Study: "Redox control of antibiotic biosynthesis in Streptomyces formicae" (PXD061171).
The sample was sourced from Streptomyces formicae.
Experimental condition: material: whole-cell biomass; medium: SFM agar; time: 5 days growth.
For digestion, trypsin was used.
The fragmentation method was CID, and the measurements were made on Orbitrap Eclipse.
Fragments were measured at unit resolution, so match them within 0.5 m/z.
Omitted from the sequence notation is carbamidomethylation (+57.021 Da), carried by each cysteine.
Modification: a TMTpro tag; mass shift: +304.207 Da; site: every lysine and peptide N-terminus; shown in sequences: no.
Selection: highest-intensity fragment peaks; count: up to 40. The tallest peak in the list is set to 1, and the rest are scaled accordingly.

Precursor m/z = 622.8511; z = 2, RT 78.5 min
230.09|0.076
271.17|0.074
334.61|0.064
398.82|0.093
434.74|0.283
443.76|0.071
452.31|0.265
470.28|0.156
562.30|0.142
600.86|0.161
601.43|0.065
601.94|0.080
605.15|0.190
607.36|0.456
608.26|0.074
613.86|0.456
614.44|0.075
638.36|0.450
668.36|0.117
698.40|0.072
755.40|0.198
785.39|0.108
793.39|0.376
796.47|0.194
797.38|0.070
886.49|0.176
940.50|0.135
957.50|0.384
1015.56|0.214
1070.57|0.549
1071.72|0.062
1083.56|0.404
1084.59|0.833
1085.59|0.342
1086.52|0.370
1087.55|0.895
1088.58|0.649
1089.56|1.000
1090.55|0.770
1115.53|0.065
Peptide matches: {"FGEFTALR": "99%"}
Modified residues: only the fixed ones | Molecular formula: C52[13C]7H90N12[15N]2O15 | Error: -0.7 ppm | Explained intensity: 32% | Bonds covered: 6 of 7
Peak assignments: 1070.57 b7; 607.36 y5; 613.86 p-H2O++; 638.36 b3; 957.50 b6; 793.39 y7; 452.31 b1; 886.49 b5; 940.50 b6-NH3; 785.39 b4; 271.17 y2-NH3; 608.26 y5 M+1; 1071.72 b7 M+1